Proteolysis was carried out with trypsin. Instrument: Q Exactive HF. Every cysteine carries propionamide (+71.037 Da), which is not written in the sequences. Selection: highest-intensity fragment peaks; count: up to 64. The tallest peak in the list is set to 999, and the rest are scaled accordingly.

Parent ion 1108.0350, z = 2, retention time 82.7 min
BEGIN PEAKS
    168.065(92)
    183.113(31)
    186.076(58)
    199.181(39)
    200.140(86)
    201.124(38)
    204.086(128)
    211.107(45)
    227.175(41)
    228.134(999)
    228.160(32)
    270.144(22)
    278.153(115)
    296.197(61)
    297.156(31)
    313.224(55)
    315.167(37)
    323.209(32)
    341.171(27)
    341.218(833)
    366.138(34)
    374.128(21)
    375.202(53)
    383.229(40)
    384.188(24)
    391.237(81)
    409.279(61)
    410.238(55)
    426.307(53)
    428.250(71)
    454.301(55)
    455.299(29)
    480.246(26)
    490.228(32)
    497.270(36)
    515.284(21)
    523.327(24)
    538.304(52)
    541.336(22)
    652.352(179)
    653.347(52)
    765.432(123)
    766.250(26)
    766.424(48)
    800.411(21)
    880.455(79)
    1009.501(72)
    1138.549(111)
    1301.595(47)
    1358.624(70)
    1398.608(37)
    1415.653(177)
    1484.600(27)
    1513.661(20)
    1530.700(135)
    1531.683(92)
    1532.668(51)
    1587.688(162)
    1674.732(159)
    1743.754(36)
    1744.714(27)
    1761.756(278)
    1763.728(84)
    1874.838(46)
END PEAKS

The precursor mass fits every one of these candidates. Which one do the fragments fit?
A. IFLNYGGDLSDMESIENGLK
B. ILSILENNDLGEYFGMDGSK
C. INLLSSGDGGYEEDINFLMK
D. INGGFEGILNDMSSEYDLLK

The answer is INLLSSGDGGYEEDINFLMK, option C. Looking at matched b and y ions, we get 0 for A, 1 for B, 21 for C and 1 for D.

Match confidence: firm
Marked peaks: 183.11 LS-18 internal; 199.18 LL-28 internal; 200.14 a2; 201.12 LS internal; 211.11 b2-17; 227.18 LL internal; 228.13 b2; 278.15 y2; 313.22 a3; 323.21 b3-18; 341.22 b3; 375.20 INF internal; 391.24 y3; 426.31 a4; 428.25 NLLS internal; 454.30 b4; 490.23 DINF internal; 523.33 b5-18; 538.30 y4; 541.34 b5; 652.35 y5; 765.43 y6; 800.41 b8; 880.46 y7; 1009.50 y8; 1138.55 y9; 1301.60 y10; 1358.62 y11; 1398.61 y12-17; 1415.65 y12; 1513.66 y13-17; 1530.70 y13; 1587.69 y14; 1674.73 y15; 1743.75 y16-18; 1744.71 y16-17; 1761.76 y16; 1874.84 y17